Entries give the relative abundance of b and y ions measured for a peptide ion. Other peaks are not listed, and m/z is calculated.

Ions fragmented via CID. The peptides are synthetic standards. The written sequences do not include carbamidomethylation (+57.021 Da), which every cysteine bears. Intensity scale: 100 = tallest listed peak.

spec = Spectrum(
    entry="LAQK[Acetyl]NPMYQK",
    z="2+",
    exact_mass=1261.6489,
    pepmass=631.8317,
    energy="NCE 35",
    peakList=[
    (1149.572,1,"y9"),
    (1116.551,17,"b9"),
    (1078.535,11,"y8"),
    (988.492,21,"b8"),
    (950.476,43,"y7"),
    (825.429,16,"b7"),
    (780.371,82,"y6"),
    (694.388,2,"b6"),
    (666.328,88,"y5"),
    (597.336,41,"b5"),
    (575.290,30,"y9^2+"),
    (569.275,7,"y4"),
    (558.779,2,"b9^2+"),
    (539.771,100,"y8^2+"),
    (494.750,1,"b8^2+"),
    (483.293,32,"b4"),
    (475.742,1,"y7^2+"),
    (438.235,35,"y3"),
    (413.218,3,"b7^2+"),
    (313.187,8,"b3"),
    (299.171,6,"b5^2+"),
    (275.171,11,"y2"),
    (185.128,2,"b2")
]
)

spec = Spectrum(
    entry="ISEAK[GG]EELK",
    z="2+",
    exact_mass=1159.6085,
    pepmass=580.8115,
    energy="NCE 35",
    peakList=[
    (1047.532,24,"y8"),
    (1014.510,25,"b8"),
    (960.500,46,"y7"),
    (901.426,25,"b7"),
    (831.457,48,"y6"),
    (772.384,8,"b6"),
    (760.420,40,"y5"),
    (643.341,19,"b5"),
    (524.269,100,"y8^2+"),
    (518.282,33,"y4"),
    (507.759,1,"b8^2+"),
    (480.753,20,"y7^2+"),
    (416.232,4,"y6^2+"),
    (401.203,7,"b4"),
    (389.239,10,"y3"),
    (330.166,3,"b3"),
    (260.197,20,"y2"),
    (201.123,12,"b2")
]
)

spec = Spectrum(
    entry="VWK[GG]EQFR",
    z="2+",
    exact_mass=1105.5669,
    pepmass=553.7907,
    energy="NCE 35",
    peakList=[
    (1007.506,2,"y6"),
    (932.462,6,"b6"),
    (821.426,100,"y5"),
    (785.394,5,"b5"),
    (657.336,5,"b4"),
    (579.289,64,"y4"),
    (528.293,38,"b3"),
    (504.257,82,"y6^2+"),
    (466.735,2,"b6^2+"),
    (450.246,15,"y3"),
    (411.217,20,"y5^2+"),
    (322.187,13,"y2"),
    (286.155,23,"b2"),
    (175.119,4,"y1")
]
)

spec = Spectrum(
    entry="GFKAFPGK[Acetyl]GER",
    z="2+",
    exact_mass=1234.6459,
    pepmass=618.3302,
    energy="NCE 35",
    peakList=[
    (1061.542,3,"b10"),
    (1031.563,2,"y9"),
    (903.468,59,"y8"),
    (875.477,3,"b8"),
    (832.431,61,"y7"),
    (685.363,100,"y6"),
    (648.350,1,"b6"),
    (589.819,3,"y10^2+"),
    (588.310,4,"y5"),
    (551.298,49,"b5"),
    (531.289,1,"y4"),
    (516.285,35,"y9^2+"),
    (416.719,1,"y7^2+"),
    (404.229,27,"b4"),
    (361.183,2,"y3"),
    (343.185,4,"y6^2+"),
    (333.192,4,"b3"),
    (276.152,2,"b5^2+")
]
)

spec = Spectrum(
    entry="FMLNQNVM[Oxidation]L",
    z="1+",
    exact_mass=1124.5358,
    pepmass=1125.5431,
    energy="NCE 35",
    peakList=[
    (994.448,40,"b8"),
    (978.475,4,"y8"),
    (847.434,100,"y7"),
    (748.345,14,"b6"),
    (734.350,20,"y6"),
    (634.302,13,"b5"),
    (620.307,9,"y5"),
    (506.243,3,"b4"),
    (492.249,5,"y4"),
    (378.206,1,"y3")
]
)

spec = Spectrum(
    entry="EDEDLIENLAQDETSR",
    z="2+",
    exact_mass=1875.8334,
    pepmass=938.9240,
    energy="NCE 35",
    peakList=[
    (1702.729,2,"b15"),
    (1615.697,4,"b14"),
    (1514.649,7,"b13"),
    (1503.729,3,"y13"),
    (1388.702,5,"y12"),
    (1385.607,6,"b12"),
    (1275.618,37,"y11"),
    (1270.580,15,"b11"),
    (1162.533,100,"y10"),
    (1142.521,16,"b10"),
    (1071.484,29,"b9"),
    (1033.491,56,"y9"),
    (958.400,5,"b8"),
    (919.448,23,"y8"),
    (874.403,1,"y15^2+"),
    (844.357,17,"b7"),
    (816.889,4,"y14^2+"),
    (806.364,86,"y7"),
    (735.327,50,"y6"),
    (715.314,23,"b6"),
    (694.854,2,"y12^2+"),
    (607.268,41,"y5"),
    (602.230,16,"b5"),
    (492.241,11,"y4"),
    (489.146,3,"b4"),
    (363.199,8,"y3")
]
)

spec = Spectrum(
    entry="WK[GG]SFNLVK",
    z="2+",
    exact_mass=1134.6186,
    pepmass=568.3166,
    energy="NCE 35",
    peakList=[
    (989.520,17,"b7"),
    (949.547,6,"y7"),
    (890.452,11,"b6"),
    (777.368,2,"b5"),
    (707.409,100,"y6"),
    (620.377,6,"y5"),
    (516.257,5,"b3"),
    (475.277,6,"y7^2+"),
    (473.308,4,"y4"),
    (445.730,2,"b6^2+"),
    (429.224,15,"b2"),
    (389.188,1,"b5^2+"),
    (359.265,2,"y3"),
    (246.181,5,"y2")
]
)

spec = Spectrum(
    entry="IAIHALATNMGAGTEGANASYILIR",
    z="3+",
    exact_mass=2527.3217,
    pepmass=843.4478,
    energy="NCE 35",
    peakList=[
    (1451.731,3,"b15"),
    (1364.717,8,"y13"),
    (1322.688,6,"b14"),
    (1307.695,4,"y12"),
    (1221.641,10,"b13"),
    (1208.126,17,"y24^2+"),
    (1206.648,25,"y11"),
    (1177.612,61,"b24^2+"),
    (1172.608,2,"y23^2+"),
    (1164.619,28,"b12"),
    (1121.070,62,"b23^2+"),
    (1116.066,1,"y22^2+"),
    (1093.582,8,"b11"),
    (1077.605,100,"y10"),
    (1064.528,67,"b22^2+"),
    (1047.536,11,"y21^2+"),
    (1036.561,16,"b10"),
    (1020.584,24,"y9"),
    (1012.018,4,"y20^2+"),
    (1007.986,45,"b21^2+"),
    (955.475,6,"y19^2+"),
    (949.547,56,"y8"),
    (926.455,26,"b20^2+"),
    (919.957,5,"y18^2+"),
    (905.520,8,"b9"),
    (882.939,63,"b19^2+"),
    (869.433,5,"y17^2+"),
    (835.504,30,"y7"),
    (812.412,7,"y16^2+"),
    (791.477,17,"b8"),
    (790.398,46,"b17^2+"),
    (764.466,76,"y6"),
    (754.880,23,"b16^2+"),
    (746.891,15,"y15^2+"),
    (726.369,54,"b15^2+"),
    (718.381,24,"y14^2+"),
    (690.430,15,"b7"),
    (682.862,18,"y13^2+"),
    (677.434,39,"y5"),
    (661.848,25,"b14^2+"),
    (654.351,11,"y12^2+"),
    (619.393,12,"b6"),
    (611.324,7,"b13^2+"),
    (603.828,5,"y11^2+"),
    (582.813,7,"b12^2+"),
    (547.295,6,"b11^2+"),
    (539.306,2,"y10^2+"),
    (518.784,2,"b10^2+"),
    (514.371,48,"y4"),
    (506.309,7,"b5"),
    (475.277,2,"y8^2+"),
    (453.264,1,"b9^2+"),
    (435.271,3,"b4"),
    (401.287,36,"y3"),
    (288.203,14,"y2")
]
)

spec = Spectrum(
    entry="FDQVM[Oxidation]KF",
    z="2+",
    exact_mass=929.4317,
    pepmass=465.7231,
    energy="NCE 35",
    peakList=[
    (783.371,32,"y6"),
    (765.360,44,"b6"),
    (668.344,100,"y5"),
    (637.265,56,"b5"),
    (540.285,68,"y4"),
    (490.230,23,"b4"),
    (441.217,62,"y3"),
    (392.189,15,"y6^2+"),
    (391.161,42,"b3"),
    (383.184,14,"b6^2+"),
    (334.675,16,"y5^2+"),
    (294.181,56,"y2"),
    (263.103,60,"b2"),
    (166.086,31,"y1")
]
)

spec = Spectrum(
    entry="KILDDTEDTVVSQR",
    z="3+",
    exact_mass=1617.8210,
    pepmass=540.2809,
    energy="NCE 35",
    peakList=[
    (1130.558,4,"b10"),
    (1031.489,7,"b9"),
    (930.441,1,"b8"),
    (815.415,3,"b7"),
    (804.421,1,"y7"),
    (745.870,2,"y13^2+"),
    (722.862,3,"b13^2+"),
    (689.394,2,"y6"),
    (686.372,1,"b6"),
    (658.833,5,"b12^2+"),
    (615.317,27,"b11^2+"),
    (588.346,6,"y5"),
    (585.324,1,"b5"),
    (565.782,43,"b10^2+"),
    (517.759,2,"y9^2+"),
    (516.248,19,"b9^2+"),
    (489.278,100,"y4"),
    (470.297,2,"b4"),
    (465.724,2,"b8^2+"),
    (402.714,2,"y7^2+"),
    (390.210,28,"y3"),
    (355.270,1,"b3"),
    (345.201,1,"y6^2+"),
    (303.178,5,"y2"),
    (294.677,2,"y5^2+"),
    (245.143,5,"y4^2+")
]
)

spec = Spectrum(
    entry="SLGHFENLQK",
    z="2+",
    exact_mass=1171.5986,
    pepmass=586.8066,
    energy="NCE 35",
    peakList=[
    (1026.500,20,"b9"),
    (972.490,19,"y8"),
    (915.468,6,"y7"),
    (898.442,15,"b8"),
    (785.358,7,"b7"),
    (778.409,56,"y6"),
    (671.315,10,"b6"),
    (631.341,22,"y5"),
    (543.291,15,"y9^2+"),
    (542.272,14,"b5"),
    (513.754,8,"b9^2+"),
    (502.298,14,"y4"),
    (486.749,100,"y8^2+"),
    (458.238,47,"y7^2+"),
    (449.725,7,"b8^2+"),
    (395.204,17,"b4"),
    (393.182,2,"b7^2+"),
    (388.255,4,"y3"),
    (336.161,1,"b6^2+"),
    (275.171,4,"y2"),
    (258.145,6,"b3"),
    (201.123,3,"b2")
]
)

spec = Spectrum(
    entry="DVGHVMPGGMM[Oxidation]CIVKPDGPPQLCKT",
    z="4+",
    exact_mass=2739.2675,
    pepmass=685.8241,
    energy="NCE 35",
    peakList=[
    (1500.647,1,"b14"),
    (1247.064,2,"b23^2+"),
    (1167.049,2,"b22^2+"),
    (1128.464,4,"b11"),
    (1112.541,4,"y10"),
    (1110.507,4,"b21^2+"),
    (1051.499,5,"y19^2+"),
    (1015.488,2,"y9"),
    (1002.972,5,"y18^2+"),
    (997.951,2,"b19^2+"),
    (981.428,26,"b10"),
    (974.462,3,"y17^2+"),
    (949.425,31,"b18^2+"),
    (945.951,2,"y16^2+"),
    (920.914,7,"b17^2+"),
    (900.461,6,"y8"),
    (880.431,49,"y15^2+"),
    (875.754,6,"y24^3+"),
    (874.410,16,"b24^3+"),
    (863.401,5,"b16^2+"),
    (850.388,17,"b9"),
    (843.439,10,"y7"),
    (842.731,17,"y23^3+"),
    (831.712,6,"b23^3+"),
    (823.724,9,"y22^3+"),
    (814.874,8,"b15^2+"),
    (806.913,100,"y14^2+"),
    (793.366,9,"b8"),
    (778.368,8,"b22^3+"),
    (750.827,28,"b14^2+"),
    (746.387,23,"y6"),
    (745.015,12,"y20^3+"),
    (740.674,9,"b21^3+"),
    (736.345,4,"b7"),
    (726.898,44,"y13^2+"),
    (701.293,84,"b13^2+"),
    (697.988,3,"b20^3+"),
    (670.356,71,"y12^2+"),
    (668.984,2,"y18^3+"),
    (665.637,18,"b19^3+"),
    (649.977,18,"y17^3+"),
    (649.334,7,"y5"),
    (644.751,15,"b12^2+"),
    (639.292,44,"b6"),
    (633.286,5,"b18^3+"),
    (630.970,20,"y16^3+"),
    (620.821,11,"y11^2+"),
    (614.279,3,"b17^3+"),
    (587.289,93,"y15^3+"),
    (575.936,3,"b16^3+"),
    (564.735,26,"b11^2+"),
    (556.774,6,"y10^2+"),
    (543.585,2,"b15^3+"),
    (538.278,9,"y14^3+"),
    (521.275,5,"y4"),
    (508.251,8,"b5"),
    (491.218,17,"b10^2+"),
    (484.934,2,"y13^3+"),
    (450.734,5,"y8^2+"),
    (425.697,4,"b9^2+"),
    (422.223,6,"y7^2+"),
    (409.183,2,"b4"),
    (408.191,4,"y3"),
    (373.697,2,"y6^2+"),
    (248.160,2,"y2")
]
)

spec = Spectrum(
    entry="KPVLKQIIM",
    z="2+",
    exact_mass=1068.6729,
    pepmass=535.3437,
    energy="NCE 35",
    peakList=[
    (941.585,25,"y8"),
    (920.629,11,"b8"),
    (844.532,8,"y7"),
    (807.545,33,"b7"),
    (745.464,9,"y6"),
    (694.461,6,"b6"),
    (632.380,7,"y5"),
    (566.402,9,"b5"),
    (504.285,8,"y4"),
    (471.296,19,"y8^2+"),
    (460.818,100,"b8^2+"),
    (438.307,60,"b4"),
    (422.770,1,"y7^2+"),
    (404.276,18,"b7^2+"),
    (373.236,1,"y6^2+"),
    (325.223,9,"b3"),
    (263.142,22,"y2"),
    (226.155,7,"b2")
]
)